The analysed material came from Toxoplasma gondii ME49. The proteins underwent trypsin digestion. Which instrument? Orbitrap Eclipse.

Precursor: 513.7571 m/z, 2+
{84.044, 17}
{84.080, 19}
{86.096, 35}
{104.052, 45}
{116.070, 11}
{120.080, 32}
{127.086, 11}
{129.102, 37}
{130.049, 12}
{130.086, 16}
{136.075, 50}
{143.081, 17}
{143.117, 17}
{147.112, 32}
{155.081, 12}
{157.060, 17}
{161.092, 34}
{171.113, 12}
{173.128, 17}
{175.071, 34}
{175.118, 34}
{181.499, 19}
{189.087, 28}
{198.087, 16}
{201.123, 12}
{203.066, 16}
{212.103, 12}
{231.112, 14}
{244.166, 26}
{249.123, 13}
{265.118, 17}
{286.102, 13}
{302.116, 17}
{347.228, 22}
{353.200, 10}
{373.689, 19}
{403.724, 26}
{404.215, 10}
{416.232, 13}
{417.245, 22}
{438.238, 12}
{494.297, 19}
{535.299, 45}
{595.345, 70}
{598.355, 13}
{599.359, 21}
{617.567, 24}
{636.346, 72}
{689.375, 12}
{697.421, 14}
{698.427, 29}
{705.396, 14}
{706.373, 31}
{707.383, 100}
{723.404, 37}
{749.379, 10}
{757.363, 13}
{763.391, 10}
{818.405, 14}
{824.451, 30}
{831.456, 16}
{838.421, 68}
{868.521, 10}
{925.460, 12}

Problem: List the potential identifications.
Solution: TSMATGFGVR
Estimated confidence: 98%

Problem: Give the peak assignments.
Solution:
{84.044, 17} n/a
{84.080, 19} n/a
{86.096, 35} n/a
{104.052, 45} imm. M
{116.070, 11} n/a
{120.080, 32} imm. F
{127.086, 11} n/a
{129.102, 37} n/a
{130.049, 12} n/a
{130.086, 16} n/a
{136.075, 50} n/a
{143.081, 17} n/a
{143.117, 17} n/a
{147.112, 32} n/a
{155.081, 12} n/a
{157.060, 17} n/a
{161.092, 34} a2
{171.113, 12} n/a
{173.128, 17} n/a
{175.071, 34} n/a
{175.118, 34} y1
{181.499, 19} n/a
{189.087, 28} b2
{198.087, 16} n/a
{201.123, 12} n/a
{203.066, 16} n/a
{212.103, 12} n/a
{231.112, 14} n/a
{244.166, 26} n/a
{249.123, 13} n/a
{265.118, 17} n/a
{286.102, 13} n/a
{302.116, 17} b3-H2O
{347.228, 22} n/a
{353.200, 10} n/a
{373.689, 19} n/a
{403.724, 26} n/a
{404.215, 10} n/a
{416.232, 13} n/a
{417.245, 22} n/a
{438.238, 12} n/a
{494.297, 19} n/a
{535.299, 45} y5
{595.345, 70} n/a
{598.355, 13} n/a
{599.359, 21} n/a
{617.567, 24} n/a
{636.346, 72} y6
{689.375, 12} y7-H2O
{697.421, 14} n/a
{698.427, 29} n/a
{705.396, 14} n/a
{706.373, 31} n/a
{707.383, 100} y7
{723.404, 37} n/a
{749.379, 10} n/a
{757.363, 13} n/a
{763.391, 10} n/a
{818.405, 14} n/a
{824.451, 30} n/a
{831.456, 16} n/a
{838.421, 68} y8
{868.521, 10} n/a
{925.460, 12} y9

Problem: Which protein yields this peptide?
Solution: Leucyl aminopeptidase LAP (LAP, S8GHV2), residues 756 to 765.